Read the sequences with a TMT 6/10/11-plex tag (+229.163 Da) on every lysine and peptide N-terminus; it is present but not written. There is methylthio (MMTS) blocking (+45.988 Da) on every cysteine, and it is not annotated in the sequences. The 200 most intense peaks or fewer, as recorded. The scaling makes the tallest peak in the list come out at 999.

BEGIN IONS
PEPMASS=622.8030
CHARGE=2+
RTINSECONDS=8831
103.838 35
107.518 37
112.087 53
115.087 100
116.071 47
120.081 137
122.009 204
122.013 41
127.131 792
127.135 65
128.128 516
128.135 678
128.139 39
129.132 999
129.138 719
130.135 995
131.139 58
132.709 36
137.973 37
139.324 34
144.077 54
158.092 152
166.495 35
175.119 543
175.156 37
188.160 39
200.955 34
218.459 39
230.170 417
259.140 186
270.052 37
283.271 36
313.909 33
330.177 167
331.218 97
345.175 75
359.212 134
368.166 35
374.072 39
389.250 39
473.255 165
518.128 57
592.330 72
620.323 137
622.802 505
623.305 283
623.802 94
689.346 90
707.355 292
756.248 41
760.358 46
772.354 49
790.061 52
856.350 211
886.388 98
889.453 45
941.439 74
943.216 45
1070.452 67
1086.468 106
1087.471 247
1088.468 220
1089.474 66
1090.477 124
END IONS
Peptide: ENFSCLTR
Confidence: almost certain
PTMs: only the fixed ones
Calculated mass: 1243.5892 Da
Error: +1.8 ppm
Protein match: Malate dehydrogenase (MDH1, G1SQG5)
Protein's organism: Oryctolagus cuniculus
Order not fixed by the main ion series: L6-T7
Labelled peaks: 175.119 is y1 | 389.250 is y3 | 772.354 is y6 | 886.388 is y7 | 359.212 is b1 | 473.255 is b2 | 620.323 is b3 | 707.355 is b4 | 856.350 is b5 | 158.092 is y1-NH3 | 259.140 is y2-NH3 | 689.346 is b4-H2O | 331.218 is a1 | 592.330 is a3 | 622.802 is parent 2+ | 112.087 is imm R-NH3 | 120.081 is imm F | 230.170 is intact tag | 127.131 is reporter ion | 127.135 is reporter ion | 128.128 is reporter ion | 128.135 is reporter ion | 128.139 is reporter ion | 129.132 is reporter ion | 129.138 is reporter ion | 130.135 is reporter ion | 131.139 is reporter ion | 623.305 is parent 2+ M+1 | 623.802 is parent 2+ M+2

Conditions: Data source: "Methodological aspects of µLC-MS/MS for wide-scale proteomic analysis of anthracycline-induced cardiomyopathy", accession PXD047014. Sample from Oryctolagus cuniculus. The sample: strain: New Zealand White; material: left ventricular myocardium; tmt channels: daunorubicin-treated and saline control, 3 animals each. Digestion was done with trypsin. Fragmentation was carried out by HCD, with Q Exactive as the instrument.